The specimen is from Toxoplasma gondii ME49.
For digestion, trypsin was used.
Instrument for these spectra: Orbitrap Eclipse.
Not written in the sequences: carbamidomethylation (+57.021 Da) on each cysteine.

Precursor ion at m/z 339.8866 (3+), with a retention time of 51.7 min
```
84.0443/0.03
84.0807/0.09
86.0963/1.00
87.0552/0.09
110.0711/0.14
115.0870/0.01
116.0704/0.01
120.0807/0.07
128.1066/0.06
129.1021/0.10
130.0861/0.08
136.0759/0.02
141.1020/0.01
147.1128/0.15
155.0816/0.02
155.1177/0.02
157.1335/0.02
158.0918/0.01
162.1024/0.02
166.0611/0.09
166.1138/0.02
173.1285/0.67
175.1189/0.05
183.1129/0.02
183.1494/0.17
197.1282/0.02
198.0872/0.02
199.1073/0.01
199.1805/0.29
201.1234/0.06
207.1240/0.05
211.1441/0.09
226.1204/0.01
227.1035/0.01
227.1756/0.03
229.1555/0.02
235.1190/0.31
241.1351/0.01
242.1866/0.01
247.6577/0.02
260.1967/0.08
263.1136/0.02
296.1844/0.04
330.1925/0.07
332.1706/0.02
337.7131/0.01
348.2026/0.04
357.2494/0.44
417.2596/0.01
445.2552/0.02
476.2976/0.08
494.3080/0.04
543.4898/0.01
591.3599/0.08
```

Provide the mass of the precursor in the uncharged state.
Using (m/z − 1.00728) × 3, the mass is 1016.638 Da.

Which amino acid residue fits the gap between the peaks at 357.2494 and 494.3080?
The spacing of 137.0586 matches histidine (H), whose residue mass is 137.0589.

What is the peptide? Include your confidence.
SLLLPHPLK
Conf.: 99%

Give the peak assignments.
* 84.08 = imm. K-NH3
* 86.10 = imm. L/I
* 110.07 = imm. H
* 129.10 = y1-H2O
* 130.09 = y1-NH3
* 147.11 = y1
* 173.13 = a2
* 183.11 = b2-H2O
* 183.15 = int(LP-CO)
* 199.18 = int(LL-CO)
* 201.12 = b2
* 207.12 = int(PH-CO)
* 211.14 = int(LP)
* 227.18 = int(LL)
* 235.12 = int(PH)
* 242.19 = y2-H2O
* 247.66 = y4^2
* 260.20 = y2
* 296.18 = y5^2
* 332.17 = int(PHP)
* 348.20 = int(LPH)
* 357.25 = y3
* 445.26 = int(LPHP)
* 476.30 = y4-H2O
* 494.31 = y4
* 591.36 = y5

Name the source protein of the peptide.
Nop14-like family protein (TGME49_313130, A0A125YJC1), residues 571 to 579.

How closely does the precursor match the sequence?
m/z (calc) = 339.8867; error = -0.3 ppm.

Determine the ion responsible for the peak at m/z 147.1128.
m/z 147.1128 corresponds to y1, i.e. the last residue (K), charge 1+.